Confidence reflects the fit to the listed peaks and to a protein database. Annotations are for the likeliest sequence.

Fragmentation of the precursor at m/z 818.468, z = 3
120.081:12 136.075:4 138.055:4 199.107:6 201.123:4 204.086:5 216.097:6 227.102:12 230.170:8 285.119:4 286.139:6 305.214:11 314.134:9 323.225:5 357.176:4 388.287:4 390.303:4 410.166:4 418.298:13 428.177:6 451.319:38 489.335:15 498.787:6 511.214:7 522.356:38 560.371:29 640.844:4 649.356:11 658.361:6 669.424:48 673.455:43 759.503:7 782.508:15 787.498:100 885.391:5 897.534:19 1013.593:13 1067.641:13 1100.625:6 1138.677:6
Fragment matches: 120.081 is immonium F | 199.107 is int PE-CO | 216.097 is int NT | 227.102 is int PE | 286.139 is int GLD | 305.214 is intact tag | 314.134 is int PES | 357.176 is int AGLD | 390.303 is a1 | 418.298 is b1 | 428.177 is int NPES | 451.319 is y1 | 489.335 is b2 | 522.356 is y2 | 560.371 is b3 | 669.424 is y3 | 673.455 is b4 | 759.503 is a5 | 782.508 is y4 | 787.498 is b5 | 897.534 is y5 | 1013.593 is b7 | 1067.641 is y7 | 1100.625 is b8 | 1138.677 is y8
Top hit: [TMTpro]-LAALNPESNTAGLDIFAK[TMTpro]
Certainty: firm, 99%
Calculated monoisotopic mass: 2452.3823 Da
Bonds covered: 14 of 17
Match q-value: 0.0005
Precursor neutral mass: 2452.382 Da

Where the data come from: Sample from Homo sapiens. Digestion: trypsin. The instrument was Orbitrap Exploris 480, and the fragmentation method was HCD.